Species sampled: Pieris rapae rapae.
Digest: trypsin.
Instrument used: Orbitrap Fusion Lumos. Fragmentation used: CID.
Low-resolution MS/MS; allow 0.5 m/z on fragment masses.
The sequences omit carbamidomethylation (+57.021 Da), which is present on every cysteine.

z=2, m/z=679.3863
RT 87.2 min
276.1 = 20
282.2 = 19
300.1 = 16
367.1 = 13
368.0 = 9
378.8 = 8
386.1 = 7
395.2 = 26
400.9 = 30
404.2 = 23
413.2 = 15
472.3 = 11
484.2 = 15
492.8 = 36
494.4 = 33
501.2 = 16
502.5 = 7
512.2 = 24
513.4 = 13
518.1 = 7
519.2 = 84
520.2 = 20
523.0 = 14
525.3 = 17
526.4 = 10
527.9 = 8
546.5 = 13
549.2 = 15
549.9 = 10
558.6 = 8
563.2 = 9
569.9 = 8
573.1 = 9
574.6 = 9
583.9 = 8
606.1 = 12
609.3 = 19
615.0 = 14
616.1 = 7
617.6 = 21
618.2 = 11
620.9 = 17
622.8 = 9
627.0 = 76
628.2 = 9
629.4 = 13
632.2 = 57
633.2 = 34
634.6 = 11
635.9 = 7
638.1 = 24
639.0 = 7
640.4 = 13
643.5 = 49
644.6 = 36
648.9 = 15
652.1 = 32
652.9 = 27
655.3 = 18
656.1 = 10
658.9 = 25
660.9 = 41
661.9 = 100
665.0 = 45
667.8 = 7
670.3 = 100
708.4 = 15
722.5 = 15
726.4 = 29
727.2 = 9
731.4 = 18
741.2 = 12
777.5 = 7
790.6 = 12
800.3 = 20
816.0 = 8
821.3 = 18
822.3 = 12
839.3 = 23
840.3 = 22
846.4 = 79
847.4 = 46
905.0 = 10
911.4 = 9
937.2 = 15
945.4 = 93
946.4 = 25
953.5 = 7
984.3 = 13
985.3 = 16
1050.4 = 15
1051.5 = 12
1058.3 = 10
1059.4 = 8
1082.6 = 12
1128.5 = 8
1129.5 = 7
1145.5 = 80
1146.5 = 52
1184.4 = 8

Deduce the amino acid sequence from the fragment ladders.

With m/z 679.3863 and charge 2+, the precursor has a neutral mass of 1356.758 Da.

From the C-terminus, the y series, with water plus one proton (19.018) as its origin:
y2 276.1: +257.1 = maybe A + W, or C(+57.02) + P, or E + K/Q, or R + T; order not shown
y3 404.2: +128.1 = K/Q
y4 519.2: +115.0 = D
y5 632.2: +113.0 = L/I
y6 731.4: +99.2 = V
y7 846.4: +115.0 = D
y8 945.4: +99.0 = V
y10 1145.5: +200.1 = maybe A + E, or L/I + S, or T + V; order not shown
Subtract the last y ion from the whole peptide (MH+): 212.3 = maybe D + P, or L/I + V; order not shown

The b series goes from the N-terminus, and its starting value is a proton (1.007):
b(n) 300.1: +299.1 = maybe L/I + W; order not shown
b(n) 413.2: +113.1 = L/I
b(n) 512.2: +99.0 = V
b(n) 726.4: +214.2 = maybe D + V, or L/I + T; order not shown
b(n) 1082.6: +356.2 = a stretch that the mass alone does not identify
From: last b ion; to: whole peptide (MH+ - H2O); difference: 257.2 = maybe A + W, or C(+57.02) + P, or E + K/Q, or R + T; order not shown

b 300.1 plus y 1145.5 differs from the neutral mass plus two protons by 86.8 = S

Reading, N- to C-terminus: [212.3]SLVDVLD(K/Q)[257.1] (unresolved stretches are given as masses). L stands for leucine or isoleucine, which have the same mass.

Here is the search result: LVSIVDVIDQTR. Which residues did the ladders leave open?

212.3: LV, 212.152 by calculation
257.1: TR, 257.149 by calculation
Peptide mass: 1356.761 Da (calculated).

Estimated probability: 0.99
Ions assigned:
276.1 y2
282.2 b3-18
300.1 b3
386.1 y3-18
395.2 b4-18
404.2 y3
413.2 b4
484.2 a5
501.2 y4-18
512.2 b5
519.2 y4
520.2 y4 13C
609.3 b6-18
622.8 y11^2
632.2 y5
670.3 parent-18^2
708.4 b7-18
726.4 b7
727.2 b7 13C
731.4 y6
846.4 y7
847.4 y7 13C
945.4 y8
946.4 y8 13C
1082.6 b10
1128.5 y10-17
1145.5 y10
1146.5 y10 13C